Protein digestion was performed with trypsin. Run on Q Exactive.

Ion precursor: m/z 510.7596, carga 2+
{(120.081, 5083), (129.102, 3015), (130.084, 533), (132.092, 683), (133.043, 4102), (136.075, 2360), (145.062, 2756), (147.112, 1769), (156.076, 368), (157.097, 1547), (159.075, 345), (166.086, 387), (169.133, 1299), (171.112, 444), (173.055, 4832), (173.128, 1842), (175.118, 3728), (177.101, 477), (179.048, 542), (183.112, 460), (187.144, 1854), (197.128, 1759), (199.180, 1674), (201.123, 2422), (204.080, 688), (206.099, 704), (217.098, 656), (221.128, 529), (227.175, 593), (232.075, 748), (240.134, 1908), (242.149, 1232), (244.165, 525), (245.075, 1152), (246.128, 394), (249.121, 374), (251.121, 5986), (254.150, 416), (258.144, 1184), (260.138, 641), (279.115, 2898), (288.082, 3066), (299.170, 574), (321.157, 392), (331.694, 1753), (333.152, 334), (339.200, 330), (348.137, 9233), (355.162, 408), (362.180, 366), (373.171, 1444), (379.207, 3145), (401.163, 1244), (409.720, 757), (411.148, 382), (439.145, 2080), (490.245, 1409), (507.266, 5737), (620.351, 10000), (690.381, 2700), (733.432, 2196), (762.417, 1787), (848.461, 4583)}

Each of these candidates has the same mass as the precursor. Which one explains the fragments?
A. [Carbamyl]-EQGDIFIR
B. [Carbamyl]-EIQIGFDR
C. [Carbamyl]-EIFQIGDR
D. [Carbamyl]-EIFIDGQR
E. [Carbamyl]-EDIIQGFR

Chosen: E ([Carbamyl]-EDIIQGFR).

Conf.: fairly high, 90%
Ions assigned:
- 620.351: y5
- 507.266: y4
- 120.081: immonium F
- 173.055: b1
- 848.461: y7
- 175.118: y1
- 379.207: y3
- 288.082: b2
- 145.062: a1
- 733.432: y6
- 199.180: internal II-CO
- 373.171: a3
- 490.245: y4-NH3
- 401.163: b3
- 242.149: internal IQ
- 227.175: internal II
- 299.170: internal IQG
- 362.180: y3-NH3
- 333.152: internal QGF